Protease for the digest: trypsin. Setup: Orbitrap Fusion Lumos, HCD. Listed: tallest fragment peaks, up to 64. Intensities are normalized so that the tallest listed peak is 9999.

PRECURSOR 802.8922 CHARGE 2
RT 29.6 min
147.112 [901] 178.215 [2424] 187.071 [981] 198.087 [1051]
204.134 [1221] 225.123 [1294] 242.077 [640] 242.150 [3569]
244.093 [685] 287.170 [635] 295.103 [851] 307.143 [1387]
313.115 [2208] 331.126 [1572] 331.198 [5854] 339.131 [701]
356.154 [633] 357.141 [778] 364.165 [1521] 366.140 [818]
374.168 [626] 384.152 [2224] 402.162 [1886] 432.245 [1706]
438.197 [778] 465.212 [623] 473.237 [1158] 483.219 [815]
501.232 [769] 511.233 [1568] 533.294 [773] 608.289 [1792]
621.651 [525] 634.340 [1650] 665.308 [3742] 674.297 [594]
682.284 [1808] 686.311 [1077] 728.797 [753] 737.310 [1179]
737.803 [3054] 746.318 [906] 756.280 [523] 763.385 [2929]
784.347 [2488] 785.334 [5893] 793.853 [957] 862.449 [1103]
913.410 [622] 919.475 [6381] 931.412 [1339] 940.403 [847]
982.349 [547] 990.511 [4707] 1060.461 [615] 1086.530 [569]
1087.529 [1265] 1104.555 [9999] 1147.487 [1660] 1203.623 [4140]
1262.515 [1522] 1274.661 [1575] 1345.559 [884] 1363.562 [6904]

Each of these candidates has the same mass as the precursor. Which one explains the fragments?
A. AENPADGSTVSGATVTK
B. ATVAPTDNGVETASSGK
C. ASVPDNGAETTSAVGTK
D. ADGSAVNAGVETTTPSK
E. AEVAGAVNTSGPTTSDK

Option D. Matched b and y ions stand at 3 for A, 2 for B, 1 for C, 18 for D and 1 for E.

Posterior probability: 0.99
Ion assignments: y(1) = 147.112, y(3) = 331.198, y(4) = 432.245, y(5) = 533.294, y(6) = 634.340, y(7) = 763.385, y(8) = 862.449, y(9) = 919.475, y(10) = 990.511, y(11) = 1104.555, y(12) = 1203.623, y(13) = 1274.661, b(2) = 187.071, b(3) = 244.093, b(4) = 331.126, b(5) = 402.162, b(6) = 501.232, b(8) = 686.311, y(11)-NH3 = 1087.529, b(4)-H2O = 313.115, b(5)-H2O = 384.152, b(6)-H2O = 483.219, a(5) = 374.168, a(6) = 473.237
Apparently also in the isolation window: IQTDSEEHGPFC[Carbamidomethyl]GK (2+, m/z 802.86): y(2) = 204.134, b(2) = 242.150, y(3) = 364.165, y(4) = 511.233, y(5) = 608.289, y(6) = 665.308, b(6) = 674.297, y(8) = 931.412, b(8) = 940.403, y(10) = 1147.487, y(11) = 1262.515, y(12) = 1363.562